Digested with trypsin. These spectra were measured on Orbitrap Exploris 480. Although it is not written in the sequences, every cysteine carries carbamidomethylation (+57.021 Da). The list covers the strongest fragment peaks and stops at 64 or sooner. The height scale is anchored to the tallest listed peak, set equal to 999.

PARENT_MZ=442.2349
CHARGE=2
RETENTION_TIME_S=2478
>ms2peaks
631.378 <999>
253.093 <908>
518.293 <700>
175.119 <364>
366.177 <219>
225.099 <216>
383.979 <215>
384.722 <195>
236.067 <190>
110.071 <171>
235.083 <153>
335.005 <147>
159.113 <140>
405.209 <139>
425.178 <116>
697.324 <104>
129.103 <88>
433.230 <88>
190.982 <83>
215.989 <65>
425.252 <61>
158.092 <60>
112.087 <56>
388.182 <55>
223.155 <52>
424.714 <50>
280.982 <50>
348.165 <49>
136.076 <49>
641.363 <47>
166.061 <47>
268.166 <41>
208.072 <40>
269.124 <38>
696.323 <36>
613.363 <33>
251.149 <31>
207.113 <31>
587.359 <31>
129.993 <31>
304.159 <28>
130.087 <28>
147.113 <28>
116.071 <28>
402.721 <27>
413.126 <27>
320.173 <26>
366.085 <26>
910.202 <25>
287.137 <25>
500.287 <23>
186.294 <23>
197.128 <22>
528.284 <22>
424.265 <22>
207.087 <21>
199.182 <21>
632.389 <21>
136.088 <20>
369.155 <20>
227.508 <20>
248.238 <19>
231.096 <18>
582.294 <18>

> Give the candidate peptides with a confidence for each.
DHLLTER
Match probability: 0.99
Close rivals: -

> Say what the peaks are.
110.071 immonium H, 112.087 immonium R-NH3, 158.092 y1-NH3, 175.119 y1, 223.155 HL-CO internal, 225.099 a2, 231.096 TE internal, 235.083 b2-H2O, 251.149 HL internal, 253.093 b2, 287.137 y2-NH3, 304.159 y2, 348.165 b3-H2O, 366.177 b3, 384.722 y6++, 388.182 y3-NH3, 405.209 y3, 433.230 p-H2O++, 500.287 y4-H2O, 518.293 y4, 613.363 y5-H2O, 631.378 y5

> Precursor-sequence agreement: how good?
theoretical_mz=442.2352; error=-0.8 ppm.